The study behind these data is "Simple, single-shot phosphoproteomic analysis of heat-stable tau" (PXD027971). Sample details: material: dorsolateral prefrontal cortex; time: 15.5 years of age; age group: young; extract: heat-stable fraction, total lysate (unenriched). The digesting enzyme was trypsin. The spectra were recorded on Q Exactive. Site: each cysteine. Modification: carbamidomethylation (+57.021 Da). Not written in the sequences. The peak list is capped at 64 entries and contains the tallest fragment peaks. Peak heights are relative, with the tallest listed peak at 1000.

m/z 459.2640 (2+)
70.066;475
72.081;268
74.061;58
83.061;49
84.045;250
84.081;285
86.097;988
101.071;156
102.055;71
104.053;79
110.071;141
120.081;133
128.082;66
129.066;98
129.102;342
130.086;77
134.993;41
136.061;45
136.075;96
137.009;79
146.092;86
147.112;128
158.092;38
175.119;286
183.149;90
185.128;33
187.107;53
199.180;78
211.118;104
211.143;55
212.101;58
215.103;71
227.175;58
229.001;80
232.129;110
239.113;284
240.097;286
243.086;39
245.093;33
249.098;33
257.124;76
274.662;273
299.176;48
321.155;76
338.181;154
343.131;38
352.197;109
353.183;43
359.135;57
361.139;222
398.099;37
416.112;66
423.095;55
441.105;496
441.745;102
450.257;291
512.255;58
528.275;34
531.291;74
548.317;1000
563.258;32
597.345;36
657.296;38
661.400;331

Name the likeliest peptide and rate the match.
QQLPIYR
Match confidence: 0.98

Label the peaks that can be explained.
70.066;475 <imm(P)>
72.081;268 <?>
74.061;58 <?>
83.061;49 <?>
84.045;250 <imm(Q-NH3)>
84.081;285 <?>
86.097;988 <imm(L/I)>
101.071;156 <a1>
102.055;71 <?>
104.053;79 <?>
110.071;141 <?>
120.081;133 <?>
128.082;66 <?>
129.066;98 <?>
129.102;342 <?>
130.086;77 <?>
134.993;41 <?>
136.061;45 <?>
136.075;96 <imm(Y)>
137.009;79 <?>
146.092;86 <?>
147.112;128 <?>
158.092;38 <y1-NH3>
175.119;286 <y1>
183.149;90 <internal LP-CO>
185.128;33 <?>
187.107;53 <?>
199.180;78 <?>
211.118;104 <?>
211.143;55 <internal LP>
212.101;58 <?>
215.103;71 <?>
227.175;58 <?>
229.001;80 <?>
232.129;110 <?>
239.113;284 <b2-H2O>
240.097;286 <b2-NH3>
243.086;39 <?>
245.093;33 <?>
249.098;33 <?>
257.124;76 <b2>
274.662;273 <y4++>
299.176;48 <?>
321.155;76 <y2-NH3>
338.181;154 <y2>
343.131;38 <?>
352.197;109 <b3-H2O>
353.183;43 <b3-NH3>
359.135;57 <?>
361.139;222 <?>
398.099;37 <?>
416.112;66 <?>
423.095;55 <?>
441.105;496 <?>
441.745;102 <?>
450.257;291 <parent-H2O++>
512.255;58 <?>
528.275;34 <?>
531.291;74 <y4-NH3>
548.317;1000 <y4>
563.258;32 <?>
597.345;36 <?>
657.296;38 <?>
661.400;331 <y5>

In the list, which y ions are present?
y1, y2, y4 and y5.

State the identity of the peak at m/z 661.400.
The ion observed at m/z 661.400 is y5. It represents the last 5 residues (LPIYR), charge 1+.

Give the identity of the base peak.
The peak at m/z 548.317 is assigned to y4, which represents the last 4 residues (PIYR), charge 1+.

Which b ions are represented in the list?
b2.